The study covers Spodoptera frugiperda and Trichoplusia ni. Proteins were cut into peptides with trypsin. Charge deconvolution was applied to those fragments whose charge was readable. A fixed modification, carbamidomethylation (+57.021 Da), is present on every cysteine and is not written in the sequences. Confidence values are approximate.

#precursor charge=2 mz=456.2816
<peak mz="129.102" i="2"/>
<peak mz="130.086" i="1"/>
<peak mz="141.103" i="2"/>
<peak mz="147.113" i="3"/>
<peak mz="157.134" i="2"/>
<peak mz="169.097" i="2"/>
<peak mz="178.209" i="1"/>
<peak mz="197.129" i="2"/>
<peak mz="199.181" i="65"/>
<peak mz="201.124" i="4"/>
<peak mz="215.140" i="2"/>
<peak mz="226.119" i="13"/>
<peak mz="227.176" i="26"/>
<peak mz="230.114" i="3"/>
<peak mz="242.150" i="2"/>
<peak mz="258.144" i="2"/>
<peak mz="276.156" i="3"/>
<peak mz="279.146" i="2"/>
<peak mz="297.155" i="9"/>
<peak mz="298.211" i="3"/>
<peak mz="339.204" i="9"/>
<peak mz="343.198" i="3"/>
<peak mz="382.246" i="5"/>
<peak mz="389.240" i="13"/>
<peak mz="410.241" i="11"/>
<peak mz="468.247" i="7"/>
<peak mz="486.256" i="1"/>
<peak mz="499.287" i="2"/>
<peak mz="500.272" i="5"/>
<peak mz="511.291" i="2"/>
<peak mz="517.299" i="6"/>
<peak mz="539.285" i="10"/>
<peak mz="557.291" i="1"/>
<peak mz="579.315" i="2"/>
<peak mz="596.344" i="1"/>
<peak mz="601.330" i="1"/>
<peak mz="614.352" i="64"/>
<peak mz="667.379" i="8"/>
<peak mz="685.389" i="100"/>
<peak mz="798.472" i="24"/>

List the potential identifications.
IIAPQIEK (prob. 0.99)

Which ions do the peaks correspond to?
y1 (147.113) | y2 (276.156) | y3 (389.240) | y4 (517.299) | y5 (614.352) | y6 (685.389) | y6²⁺ (343.198) | y7 (798.472) | b2 (227.176) | b3 (298.211) | y1-H2O (129.102) | y1-NH3 (130.086) | y2-H2O (258.144) | y4-H2O (499.287) | y4-NH3 (500.272) | y5-H2O (596.344) | y6-H2O (667.379) | a2 (199.181) | internal AP-CO (141.103) | internal AP (169.097) | internal PQ (226.119) | internal QI (242.150) | internal APQ (297.155) | internal PQI (339.204) | internal IAPQ (410.241) | internal PQIE (468.247)

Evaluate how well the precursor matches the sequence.
m/z (calc) = 456.2817; error = -0.1 ppm.